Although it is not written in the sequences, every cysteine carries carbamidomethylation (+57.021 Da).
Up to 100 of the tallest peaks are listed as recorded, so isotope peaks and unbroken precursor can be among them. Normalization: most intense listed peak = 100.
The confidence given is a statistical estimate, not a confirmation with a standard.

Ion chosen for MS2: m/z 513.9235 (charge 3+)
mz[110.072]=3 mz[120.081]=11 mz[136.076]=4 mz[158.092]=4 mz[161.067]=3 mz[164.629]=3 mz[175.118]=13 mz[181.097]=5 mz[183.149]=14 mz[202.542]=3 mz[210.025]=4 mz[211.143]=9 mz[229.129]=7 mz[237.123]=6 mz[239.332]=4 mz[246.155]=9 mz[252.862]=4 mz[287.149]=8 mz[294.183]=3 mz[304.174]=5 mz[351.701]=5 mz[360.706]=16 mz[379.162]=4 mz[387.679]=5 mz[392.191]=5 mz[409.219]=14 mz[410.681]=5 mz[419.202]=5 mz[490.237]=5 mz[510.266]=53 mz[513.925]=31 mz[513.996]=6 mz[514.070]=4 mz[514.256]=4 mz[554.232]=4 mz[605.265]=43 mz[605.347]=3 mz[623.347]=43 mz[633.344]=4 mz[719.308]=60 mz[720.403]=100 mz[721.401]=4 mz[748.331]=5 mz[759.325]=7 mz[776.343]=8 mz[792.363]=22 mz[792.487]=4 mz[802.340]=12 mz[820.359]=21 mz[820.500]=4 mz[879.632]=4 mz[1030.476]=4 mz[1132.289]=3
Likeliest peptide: FRDADNTPLTYAR, 0.99
Elemental formula: C67H102N20O22
Monoisotopic mass: 1538.7478 Da
Intensity explained: 83%
Cleavages seen: 11 of 12
Protein match: Uncharacterized protein (C3747_14g205, A0A2V2V5T3)
Position in protein: 51-63
Precursor neutral mass: 1538.749 Da
Interpreted peaks: imm F (120.081); imm Y (136.076); y1-17 (158.092); y1 (175.118); internal PL-28 (183.149); internal PL (211.143); y2-17 (229.129); y2 (246.155); b2-17 (287.149); b2 (304.174); y6-18(2+) (351.701); y6(2+) (360.706); y3-17 (392.191); y3 (409.219); b7(2+) (410.681); b3 (419.202); b4 (490.237); y4 (510.266); p(3+) (513.925); p(3+) M+1 (514.256); b5 (605.265); y5 (623.347); b6 (719.308); y6 (720.403); y6 M+1 (721.401); a7 (792.363); b7-18 (802.340); b7 (820.359)

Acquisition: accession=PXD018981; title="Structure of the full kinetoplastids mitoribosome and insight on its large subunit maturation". The study covers Leishmania tarentolae and Trypanosoma cruzi cruzi. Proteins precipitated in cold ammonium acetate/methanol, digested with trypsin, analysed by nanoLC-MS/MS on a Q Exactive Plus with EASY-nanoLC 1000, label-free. The proteins were cleaved with trypsin.